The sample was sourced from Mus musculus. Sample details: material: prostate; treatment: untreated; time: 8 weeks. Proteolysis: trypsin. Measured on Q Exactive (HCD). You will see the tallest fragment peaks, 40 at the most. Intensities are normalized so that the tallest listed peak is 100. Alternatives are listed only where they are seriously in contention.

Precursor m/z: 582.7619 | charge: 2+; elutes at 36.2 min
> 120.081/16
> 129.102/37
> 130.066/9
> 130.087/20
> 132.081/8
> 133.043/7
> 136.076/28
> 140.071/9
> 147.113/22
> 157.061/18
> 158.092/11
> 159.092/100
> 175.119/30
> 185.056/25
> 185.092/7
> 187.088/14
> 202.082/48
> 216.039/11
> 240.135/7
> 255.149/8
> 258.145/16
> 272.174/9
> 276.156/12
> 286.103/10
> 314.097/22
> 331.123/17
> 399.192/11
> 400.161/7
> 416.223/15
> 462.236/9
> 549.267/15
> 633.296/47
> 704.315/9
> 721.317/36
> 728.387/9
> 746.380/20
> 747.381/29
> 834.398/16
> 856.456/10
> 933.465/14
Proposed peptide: SNELGDSWEK, probability 99%
Monoisotopic mass: 1163.5095 Da | Error: -0.2 ppm | Intensity explained: 51% | Measured neutral mass: 1163.509 Da
Fragment annotation:
> 120.081/16 "unassigned"
> 129.102/37 "y1-H2O+"
> 130.066/9 "unassigned"
> 130.087/20 "y1-NH3+"
> 132.081/8 "unassigned"
> 133.043/7 "unassigned"
> 136.076/28 "unassigned"
> 140.071/9 "unassigned"
> 147.113/22 "y1+"
> 157.061/18 "unassigned"
> 158.092/11 "unassigned"
> 159.092/100 "imm(W)"
> 175.119/30 "unassigned"
> 185.056/25 "b2-NH3+"
> 185.092/7 "unassigned"
> 187.088/14 "unassigned"
> 202.082/48 "b2+"
> 216.039/11 "unassigned"
> 240.135/7 "unassigned"
> 255.149/8 "unassigned"
> 258.145/16 "y2-H2O+"
> 272.174/9 "unassigned"
> 276.156/12 "y2+"
> 286.103/10 "unassigned"
> 314.097/22 "b3-NH3+"
> 331.123/17 "b3+"
> 399.192/11 "unassigned"
> 400.161/7 "unassigned"
> 416.223/15 "unassigned"
> 462.236/9 "y3+"
> 549.267/15 "y4+"
> 633.296/47 "unassigned"
> 704.315/9 "unassigned"
> 721.317/36 "y6+"
> 728.387/9 "unassigned"
> 746.380/20 "unassigned"
> 747.381/29 "unassigned"
> 834.398/16 "y7+"
> 856.456/10 "unassigned"
> 933.465/14 "unassigned"